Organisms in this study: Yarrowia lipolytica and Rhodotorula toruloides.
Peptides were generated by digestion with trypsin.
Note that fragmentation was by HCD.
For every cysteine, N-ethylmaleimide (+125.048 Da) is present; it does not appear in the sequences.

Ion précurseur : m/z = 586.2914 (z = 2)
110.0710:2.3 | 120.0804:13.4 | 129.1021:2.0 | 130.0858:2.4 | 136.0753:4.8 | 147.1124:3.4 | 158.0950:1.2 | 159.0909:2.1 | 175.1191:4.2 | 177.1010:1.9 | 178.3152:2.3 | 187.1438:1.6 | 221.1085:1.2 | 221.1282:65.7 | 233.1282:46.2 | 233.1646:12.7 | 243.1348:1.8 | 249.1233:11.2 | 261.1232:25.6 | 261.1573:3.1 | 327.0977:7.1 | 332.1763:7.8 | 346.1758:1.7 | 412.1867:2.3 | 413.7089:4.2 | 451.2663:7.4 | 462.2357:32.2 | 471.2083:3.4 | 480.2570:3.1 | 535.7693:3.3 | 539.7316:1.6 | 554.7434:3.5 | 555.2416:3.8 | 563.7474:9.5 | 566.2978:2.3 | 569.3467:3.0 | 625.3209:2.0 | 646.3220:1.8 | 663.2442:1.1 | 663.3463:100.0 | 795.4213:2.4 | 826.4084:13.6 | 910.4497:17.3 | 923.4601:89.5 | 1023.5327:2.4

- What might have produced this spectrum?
  * TFPYPDYIR 0.99

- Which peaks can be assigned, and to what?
  - 175.1191: y1
- 451.2663: y3
- 566.2978: y4
- 663.3463: y5
- 332.1763: y5^2+
- 826.4084: y6
- 413.7089: y6^2+
- 923.4601: y7
- 462.2357: y7^2+
- 535.7693: y8^2+
- 249.1233: b2
- 346.1758: b3
- 158.0950: y1-17
- 646.3220: y5-17
- 221.1282: a2
- 233.1282: internal PY-28
- 261.1232: internal PY
- 120.0804: imm. F
- 136.0753: imm. Y

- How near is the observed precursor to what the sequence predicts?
  Calculated m/z: 586.2928; error: -2.3 ppm.

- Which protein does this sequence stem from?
  RHTO0S02e12574g1_1 (RHTO0S_02e12574g, A0A061AI44, Rhodotorula toruloides), residues 218 to 226; number of other genes with the same peptide: 2.

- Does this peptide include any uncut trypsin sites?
  Missed cleavages: none.

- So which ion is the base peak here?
  m/z 663.3463 is y5: the last 5 residues (PDYIR), charge 1+.